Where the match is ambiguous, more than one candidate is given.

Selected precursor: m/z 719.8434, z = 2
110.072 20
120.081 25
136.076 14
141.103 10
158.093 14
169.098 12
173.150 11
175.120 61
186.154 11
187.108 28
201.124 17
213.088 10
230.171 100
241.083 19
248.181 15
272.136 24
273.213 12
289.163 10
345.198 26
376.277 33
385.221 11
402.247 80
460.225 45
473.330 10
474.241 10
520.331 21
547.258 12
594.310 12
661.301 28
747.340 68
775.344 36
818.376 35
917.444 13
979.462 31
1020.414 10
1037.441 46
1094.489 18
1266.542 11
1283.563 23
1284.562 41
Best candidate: (+229.16)-N(+0.98)N(+0.98)SNNFDLNR
Certainty: high, 99%
Chemical formula: C56[13C]4H92N17[15N]O23 | Matched intensity: 62% | Bond coverage: 8 of 9 | From protein: Carboxypeptidase D (Cpd, O89001) | Observed mass: 1437.672 Da | Stretches of unproven order: F6-D7
Labelled peaks: imm(F) (120.081), y1-NH3 (158.093), y1 (175.120), cleaved tag (230.171), y2-NH3 (272.136), y2 (289.163), b1 (345.198), y3-NH3 (385.221), y3 (402.247), b2 (460.225), b3 (547.258), b4 (661.301), a5 (747.340), b5 (775.344), y8 (979.462), b7-NH3 (1020.414), b7 (1037.441), y9 (1094.489)

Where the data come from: The material is from Mus musculus. The study examines signaling changes underlying beta-cell dysfunction in obese diabetic db/db mice and their recovery toward a normal phenotype when moved from a hyperglycemic to a euglycemic environment. Pancreatic islets from db/db and wild-type mice were profiled by TMT-based quantitative phosphoproteomics and sialylated N-glycopeptide proteomics. Sample conditions: strain: C57BL/6J; material: pancreatic islets.